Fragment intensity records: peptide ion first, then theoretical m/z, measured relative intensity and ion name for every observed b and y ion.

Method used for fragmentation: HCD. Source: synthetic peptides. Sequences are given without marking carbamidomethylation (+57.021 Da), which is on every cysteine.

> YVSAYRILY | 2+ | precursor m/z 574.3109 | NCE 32
- 885.48/100 y7
- 263.14/13 b2
- 727.41/9 y5
- 798.45/9 y6
- 984.55/7 y8
- 182.08/5 y1
- 564.35/3 y4
- 740.37/3 b6
- 853.46/3 b7
- 966.54/3 b8
- 295.17/2 y2
- 350.17/2 b3

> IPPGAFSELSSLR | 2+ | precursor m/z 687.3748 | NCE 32
- 630.83/100 y12^2
- 1163.61/33 y11
- 582.31/19 y11^2
- 211.14/10 b2
- 1066.55/5 y10
- 791.43/4 y7
- 938.49/4 y8
- 575.35/3 y5
- 175.12/2 y1
- 704.39/2 y6
- 1009.53/2 y9
- 462.27/1 y4

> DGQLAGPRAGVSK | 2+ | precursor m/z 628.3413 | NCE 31
- 842.48/100 y9
- 771.45/91 y8
- 301.11/87 b3
- 570.83/66 y12^2
- 955.57/43 y10
- 234.14/34 y2
- 1022.54/30 b11
- 714.43/24 y7
- 414.20/22 b4
- 478.29/21 y10^2
- 147.11/17 y1
- 1109.57/15 b12
- 173.06/11 b2
- 485.24/11 b5
- 421.75/9 y9^2
- 542.32/8 y11^2
- 923.47/6 b10
- 390.23/4 y4
- 461.27/3 y5
- 866.45/3 b9
- 333.21/2 y3
- 795.41/2 b8

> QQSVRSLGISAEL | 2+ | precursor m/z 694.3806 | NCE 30
- 969.55/100 b9
- 1127.62/69 b11
- 1131.64/53 y11
- 132.10/44 y1
- 261.14/44 y2
- 1056.58/40 b10
- 528.79/35 b10^2
- 856.46/35 b8
- 257.12/31 b2
- 419.21/31 y4
- 1256.66/25 b12
- 799.44/22 b7
- 945.54/20 y9
- 628.83/18 b12^2
- 686.36/18 b6
- 332.18/15 y3
- 428.74/15 b8^2
- 485.28/15 b9^2

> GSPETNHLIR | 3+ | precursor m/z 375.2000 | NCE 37
- 175.12/100 y1
- 401.29/88 y3
- 288.20/75 y2
- 538.35/46 y4
- 753.44/44 y6
- 269.68/41 y4^2
- 145.06/34 b2
- 882.48/32 y7
- 652.39/31 y5
- 377.22/12 y6^2
- 326.70/8 y5^2
- 441.74/5 y7^2
- 490.27/2 y8^2

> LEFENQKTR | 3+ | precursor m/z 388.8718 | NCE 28
- 461.74/100 y7^2
- 646.36/66 y5
- 526.26/42 y8^2
- 775.41/38 y6
- 323.69/26 y5^2
- 276.17/24 y2
- 388.21/22 y6^2
- 404.26/21 y3
- 243.13/20 b2
- 532.32/16 y4
- 175.12/11 y1

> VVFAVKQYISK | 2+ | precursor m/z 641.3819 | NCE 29
- 542.31/100 y9^2
- 1083.62/63 y9
- 199.14/34 b2
- 936.55/32 y8
- 766.45/29 y6
- 234.14/28 y2
- 591.85/25 y10^2
- 865.51/25 y7
- 417.25/20 b4
- 346.21/15 b3
- 638.35/14 y5
- 147.11/10 y1
- 468.78/10 y8^2
- 935.53/10 b8
- 1048.62/8 b9
- 510.29/7 y4
- 772.47/6 b7
- 347.23/5 y3
- 433.26/5 y7^2
- 516.32/5 b5
- 1135.65/2 b10
- 1182.69/2 y10
- 644.41/1 b6

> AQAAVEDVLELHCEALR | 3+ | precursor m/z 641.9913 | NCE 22
- 862.94/100 y15^2
- 827.42/32 y14^2
- 200.10/30 b2
- 791.90/24 y13^2
- 742.36/22 y12^2
- 271.14/12 b3
- 342.18/6 b4
- 677.84/4 y11^2
- 441.25/3 b5
- 620.33/3 y10^2
- 784.38/3 b8
- 785.37/3 y6
- 648.31/2 y5
- 898.46/2 y7
- 514.25/1 y8^2
- 570.80/1 y9^2
- 1027.50/1 y8

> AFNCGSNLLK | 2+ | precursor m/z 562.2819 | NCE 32
- 905.45/100 y8
- 631.38/76 y6
- 219.11/69 b2
- 791.41/60 y7
- 147.11/40 y1
- 260.20/29 y2
- 396.21/18 y7^2
- 333.16/16 b3
- 453.23/16 y8^2
- 574.36/14 y5
- 373.28/10 y3
- 487.32/10 y4
- 526.76/8 y9^2
- 493.19/4 b4
- 1052.52/3 y9
- 864.37/2 b8

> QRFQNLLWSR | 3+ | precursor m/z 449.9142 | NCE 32
- 448.23/100 y3
- 561.31/74 y4
- 674.34/59 b5
- 175.12/21 y1
- 560.29/17 b4
- 787.42/16 b6
- 262.15/15 y2
- 788.44/11 y6
- 337.67/9 b5^2
- 432.24/8 b3
- 280.65/5 b4^2
- 285.17/4 b2
- 532.29/4 y8^2
- 394.21/3 b6^2
- 281.16/2 y4^2
- 900.51/2 b7

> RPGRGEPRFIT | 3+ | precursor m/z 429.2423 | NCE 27
- 327.18/100 b6^2
- 565.31/60 y10^2
- 633.37/40 y5
- 120.07/31 y1
- 234.15/19 b4^2
- 410.22/15 y7^2
- 254.16/6 b2
- 262.66/5 b5^2
- 453.75/5 b8^2
- 819.44/5 y7
- 516.78/4 y9^2
- 583.83/3 b10^2
- 311.18/2 b3
- 317.19/2 y5^2
- 375.70/2 b7^2
- 527.29/2 b9^2

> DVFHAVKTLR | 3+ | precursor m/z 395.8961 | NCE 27
- 486.29/100 y8^2
- 412.76/42 y7^2
- 687.45/26 y6
- 389.25/15 y3
- 517.35/10 y4
- 215.10/9 b2
- 616.41/8 y5
- 175.12/4 y1
- 344.23/4 y6^2
- 535.83/4 y9^2
- 570.27/4 b5
- 288.20/3 y2
- 259.18/2 y4^2
- 499.23/2 b4
- 669.34/1 b6